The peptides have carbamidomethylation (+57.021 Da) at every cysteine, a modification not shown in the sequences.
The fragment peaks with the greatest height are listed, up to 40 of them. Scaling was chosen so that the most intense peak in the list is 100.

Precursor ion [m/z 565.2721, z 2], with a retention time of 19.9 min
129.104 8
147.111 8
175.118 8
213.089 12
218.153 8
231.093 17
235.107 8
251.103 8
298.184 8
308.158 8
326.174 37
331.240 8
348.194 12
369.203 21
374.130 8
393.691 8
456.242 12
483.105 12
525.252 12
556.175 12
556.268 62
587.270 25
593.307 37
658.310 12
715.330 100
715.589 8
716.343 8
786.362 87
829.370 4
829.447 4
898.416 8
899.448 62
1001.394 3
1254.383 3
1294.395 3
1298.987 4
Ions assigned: y1 = 175.12 | y3 = 369.20 | y5 = 587.27 | y6 = 658.31 | y7 = 715.33 | y8 = 786.36 | y8^2 = 393.69 | y9 = 899.45 | b9 = 898.42 | b2-18 = 213.09 | b3-18 = 326.17 | precursor-18^2 = 556.27
Likeliest peptide: ETLAGAMSHGR - secure
Modified residues: none; Theoretical neutral mass: 1128.5346 Da; Precursor mass error: -4.4 ppm; Matched intensity: 66%; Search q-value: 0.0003; Source protein: Late embryogenesis abundant protein like (CEY00_Acc00999, A0A2R6S2H9); Location: 192-202; Measured neutral mass: 1128.530 Da; Residues whose order the peaks leave open: E1-T2, M7-S8

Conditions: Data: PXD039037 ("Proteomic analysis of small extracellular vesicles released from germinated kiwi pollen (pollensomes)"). Biological source: Actinidia chinensis. Sample conditions: material: extracellular vesicles from pollen; treatment: germinated pollen; medium: germination medium (10% sucrose, boric acid, calcium nitrate). Proteolysis was carried out with trypsin. The instrument used was TripleTOF 6600.